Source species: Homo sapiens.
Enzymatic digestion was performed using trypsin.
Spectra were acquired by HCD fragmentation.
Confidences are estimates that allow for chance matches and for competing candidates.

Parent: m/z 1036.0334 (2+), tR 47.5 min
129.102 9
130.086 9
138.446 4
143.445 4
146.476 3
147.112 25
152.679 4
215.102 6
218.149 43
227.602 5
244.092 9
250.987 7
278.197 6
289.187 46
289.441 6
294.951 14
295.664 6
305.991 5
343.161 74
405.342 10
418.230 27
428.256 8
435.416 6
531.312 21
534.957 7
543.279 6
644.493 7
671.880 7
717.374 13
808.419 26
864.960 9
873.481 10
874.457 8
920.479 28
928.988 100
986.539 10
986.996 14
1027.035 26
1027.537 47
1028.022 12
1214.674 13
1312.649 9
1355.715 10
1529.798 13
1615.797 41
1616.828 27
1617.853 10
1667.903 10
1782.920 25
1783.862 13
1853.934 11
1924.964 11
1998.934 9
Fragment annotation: y1 147.112; y2 218.149; y3 289.187; y4 418.230; y5 531.312; y7 717.374; y8 873.481; y11 1214.674; y15(2+) 808.419; y16(2+) 864.960; y17(2+) 928.988; b2 215.102; b3 343.161; b5 543.279; b17 1853.934; b18 1924.964; y1-H2O 129.102; y1-NH3 130.086; y17-NH3(2+) 920.479; precursor-H2O(2+) 1027.035; precursor-NH3(2+) 1027.537; internal DQ 244.092
Ranking:
* VDQLSGEQEVLRGELEAAK (prob. 99%)
Modified residues: none | Chemical formula: C87H147N25O33 | Theoretical neutral mass: 2070.0593 Da | Intensity explained: 64% | Backbone bonds with an ion: 12 of 18 | Source protein: C-Jun-amino-terminal kinase-interacting protein 3 (MAPK8IP3, Q9UPT6) | Position in protein: 448-466 | Organism: Homo sapiens | Observed mass: 2070.052 Da